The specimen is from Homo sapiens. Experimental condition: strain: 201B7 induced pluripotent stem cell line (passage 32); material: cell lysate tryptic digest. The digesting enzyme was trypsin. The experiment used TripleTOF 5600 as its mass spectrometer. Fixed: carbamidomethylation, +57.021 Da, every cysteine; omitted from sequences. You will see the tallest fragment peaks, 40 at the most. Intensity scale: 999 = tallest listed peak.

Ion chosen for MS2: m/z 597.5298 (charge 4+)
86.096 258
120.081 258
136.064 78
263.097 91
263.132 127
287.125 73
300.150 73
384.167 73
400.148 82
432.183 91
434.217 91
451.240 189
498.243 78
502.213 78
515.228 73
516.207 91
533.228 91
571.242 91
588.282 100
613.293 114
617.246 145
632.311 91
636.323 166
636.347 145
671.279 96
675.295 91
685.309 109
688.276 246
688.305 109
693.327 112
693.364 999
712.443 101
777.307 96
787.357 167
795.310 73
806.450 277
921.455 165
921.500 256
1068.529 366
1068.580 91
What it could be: {"AQSSQDAVSSMNLFDLGGQYLR": "90%"}
Formula: C101H159N29O36S | Theoretical neutral mass: 2386.1223 Da | Precursor error: -13.5 ppm | Protein: Poly(U)-binding-splicing factor PUF60 (PUF60, Q9UHX1) | Position in protein: 277-298 | Precursor neutral mass: 2386.090 Da
Fragment matches: 86.096 -> immonium L/I, 120.081 -> immonium F, 617.246 -> b6, 636.347 -> y5, 693.364 -> y6, 787.357 -> b8, 806.450 -> y7, 1068.529 -> y9